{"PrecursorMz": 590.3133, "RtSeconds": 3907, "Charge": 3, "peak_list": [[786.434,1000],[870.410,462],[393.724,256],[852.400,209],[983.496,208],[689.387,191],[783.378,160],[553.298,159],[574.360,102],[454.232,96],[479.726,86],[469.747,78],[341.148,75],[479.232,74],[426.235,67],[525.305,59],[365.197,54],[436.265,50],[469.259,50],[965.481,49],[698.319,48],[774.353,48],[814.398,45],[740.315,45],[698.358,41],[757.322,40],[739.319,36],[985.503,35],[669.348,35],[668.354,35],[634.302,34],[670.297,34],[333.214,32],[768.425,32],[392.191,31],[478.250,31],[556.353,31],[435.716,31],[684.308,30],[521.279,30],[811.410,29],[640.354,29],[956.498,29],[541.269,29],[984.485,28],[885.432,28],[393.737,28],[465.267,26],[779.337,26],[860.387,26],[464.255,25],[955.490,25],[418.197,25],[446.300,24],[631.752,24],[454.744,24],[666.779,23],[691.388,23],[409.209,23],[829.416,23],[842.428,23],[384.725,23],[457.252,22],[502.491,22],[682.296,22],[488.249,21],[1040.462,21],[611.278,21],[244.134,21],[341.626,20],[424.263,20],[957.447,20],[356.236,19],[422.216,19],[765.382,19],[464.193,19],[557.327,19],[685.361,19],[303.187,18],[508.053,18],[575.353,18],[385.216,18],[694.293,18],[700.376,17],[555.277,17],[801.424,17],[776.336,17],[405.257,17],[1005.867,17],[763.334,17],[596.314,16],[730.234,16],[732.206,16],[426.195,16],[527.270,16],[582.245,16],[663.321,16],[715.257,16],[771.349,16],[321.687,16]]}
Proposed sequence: LGGHVGFDSLPDQLVSK [firm, 99%]
Theoretical neutral mass: 1767.9155 Da | Intensity explained: 62% | Bonds covered: 11 of 16 | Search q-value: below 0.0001 | Taxon: Homo sapiens | Observed mass: 1767.918 Da | Termini: one end was not made by the enzyme
Annotation:
y7 786.434
b9 870.410
y7++ 393.724
b9-H2O 852.400
b10 983.496
y6 689.387
b8 783.378
internal PDQLV 553.298
y5 574.360
internal LPDQ 454.232
internal PDQ 341.148
b4 365.197
a5 436.265
b10-H2O 965.481
b7 668.354
y3 333.214
y7-H2O 768.425
b8++ 392.191
y5-H2O 556.353
b9++ 435.716
b6 521.279
b5 464.255
y4 446.300
b8-H2O 765.382
y5-NH3 557.327
y7-NH3++ 385.216

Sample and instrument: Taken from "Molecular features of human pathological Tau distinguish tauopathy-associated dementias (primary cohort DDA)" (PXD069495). Sample species: Homo sapiens. Conditions of this sample: material: cerebral cortex; clinical group: Alzheimer disease; extract: sarkosyl-insoluble fraction. The peptides result from digestion with trypsin. The experiment used timsTOF Pro as its mass spectrometer.